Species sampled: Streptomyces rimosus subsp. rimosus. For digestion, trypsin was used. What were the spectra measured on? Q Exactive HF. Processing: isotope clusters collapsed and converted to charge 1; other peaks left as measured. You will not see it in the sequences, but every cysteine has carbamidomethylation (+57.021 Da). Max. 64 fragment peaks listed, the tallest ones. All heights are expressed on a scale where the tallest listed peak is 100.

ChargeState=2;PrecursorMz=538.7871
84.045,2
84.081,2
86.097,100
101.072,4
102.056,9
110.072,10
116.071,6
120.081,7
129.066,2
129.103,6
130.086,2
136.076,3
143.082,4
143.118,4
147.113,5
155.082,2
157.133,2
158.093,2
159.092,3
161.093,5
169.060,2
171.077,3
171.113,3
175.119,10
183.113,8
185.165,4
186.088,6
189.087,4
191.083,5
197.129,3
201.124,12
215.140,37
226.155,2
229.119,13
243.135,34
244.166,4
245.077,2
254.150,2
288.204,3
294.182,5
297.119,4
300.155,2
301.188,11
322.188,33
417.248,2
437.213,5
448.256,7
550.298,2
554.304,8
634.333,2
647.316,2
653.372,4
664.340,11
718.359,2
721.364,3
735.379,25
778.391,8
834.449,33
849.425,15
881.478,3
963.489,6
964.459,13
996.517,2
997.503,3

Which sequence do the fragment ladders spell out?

In neutral form, the 2+ precursor at m/z 538.7871 has a mass of 1075.560 Da.

Beginning at water plus a proton (19.018), read the y ions from the C-terminus:
y1 175.119: +156.101 = R
y2 322.188: +147.069 = F
y3 437.213: +115.025 = D
y4 550.298: +113.085 = L/I
y5 664.340: +114.042 = N
y6 735.379: +71.039 = A
y7 834.449: +99.070 = V
y8 963.489: +129.040 = E
Delta (MH+ - last y): 113.08 = L/I

The match is the peptide LEVANLDFR. Its calculated mass is 1075.566 Da. The steps do not tell L from I, so the letters chosen there are not shown by the ladders.

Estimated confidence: 90%
Matched peaks: 84.05 (immonium E-H2O) | 86.10 (immonium L/I) | 102.06 (immonium E) | 120.08 (immonium F) | 143.12 (int(VA-CO)) | 158.09 (y(1)-NH3) | 171.11 (int(VA)) | 175.12 (y(1)) | 186.09 (int(AN)) | 201.12 (int(EV-CO)) | 215.14 (a(2)) | 229.12 (int(EV)) | 243.14 (b(2)) | 300.16 (int(EVA)) | 322.19 (y(2)) | 437.21 (y(3)) | 550.30 (y(4)) | 647.32 (y(5)-NH3) | 664.34 (y(5)) | 718.36 (y(6)-NH3) | 735.38 (y(6)) | 834.45 (y(7)) | 963.49 (y(8))